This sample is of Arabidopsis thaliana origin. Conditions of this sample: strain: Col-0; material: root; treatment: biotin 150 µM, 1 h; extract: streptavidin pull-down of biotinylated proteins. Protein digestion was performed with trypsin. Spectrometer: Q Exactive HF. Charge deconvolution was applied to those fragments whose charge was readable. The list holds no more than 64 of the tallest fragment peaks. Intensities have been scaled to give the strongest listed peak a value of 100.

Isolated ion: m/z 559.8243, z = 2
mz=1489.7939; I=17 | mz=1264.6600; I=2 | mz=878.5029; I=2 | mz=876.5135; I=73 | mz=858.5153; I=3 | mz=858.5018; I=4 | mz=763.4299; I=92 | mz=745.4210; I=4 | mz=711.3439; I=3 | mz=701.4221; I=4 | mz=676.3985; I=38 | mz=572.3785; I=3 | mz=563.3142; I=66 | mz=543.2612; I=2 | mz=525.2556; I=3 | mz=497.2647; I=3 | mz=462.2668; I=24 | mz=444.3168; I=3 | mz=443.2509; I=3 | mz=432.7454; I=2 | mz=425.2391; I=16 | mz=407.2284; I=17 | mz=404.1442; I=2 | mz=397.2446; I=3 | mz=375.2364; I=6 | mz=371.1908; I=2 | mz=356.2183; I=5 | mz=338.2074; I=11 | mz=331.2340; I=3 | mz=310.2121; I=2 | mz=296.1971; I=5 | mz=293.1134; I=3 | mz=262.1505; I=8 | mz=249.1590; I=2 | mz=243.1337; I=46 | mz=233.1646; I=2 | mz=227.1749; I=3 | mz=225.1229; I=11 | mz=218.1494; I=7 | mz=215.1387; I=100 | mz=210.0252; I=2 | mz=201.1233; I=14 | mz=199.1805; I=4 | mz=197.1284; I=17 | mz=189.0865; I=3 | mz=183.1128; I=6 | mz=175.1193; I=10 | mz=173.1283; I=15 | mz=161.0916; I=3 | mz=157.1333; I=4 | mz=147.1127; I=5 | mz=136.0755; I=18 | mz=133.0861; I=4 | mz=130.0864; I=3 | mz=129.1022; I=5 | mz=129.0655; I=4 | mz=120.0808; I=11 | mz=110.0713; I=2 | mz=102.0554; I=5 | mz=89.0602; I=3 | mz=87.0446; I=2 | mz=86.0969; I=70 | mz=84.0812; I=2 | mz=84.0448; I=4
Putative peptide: EILSLTSLSR 0.99
Formula: C48H87N13O17; Matched intensity: 78%; Bonds covered: 8 of 9; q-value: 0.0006
Peak assignments: 175.1193 [y1], 262.1505 [y2], 375.2364 [y3], 462.2668 [y4], 563.3142 [y5], 676.3985 [y6], 763.4299 [y7], 876.5135 [y8], 243.1337 [b2], 356.2183 [b3], 443.2509 [b4], 745.4210 [y7-H2O], 858.5018 [y8-H2O], 225.1229 [b2-H2O], 338.2074 [b3-H2O], 425.2391 [b4-H2O], 102.0554 [a1], 215.1387 [a2], 161.0916 [internal-TS-CO], 173.1283 [internal-LS-CO], 183.1128 [internal-LS-H2O], 189.0865 [internal-TS], 199.1805 [internal-IL-CO], 201.1233 [internal-LS], 227.1749 [internal-IL], 84.0448 [Imm-E-H2O], 86.0969 [Imm-L/I]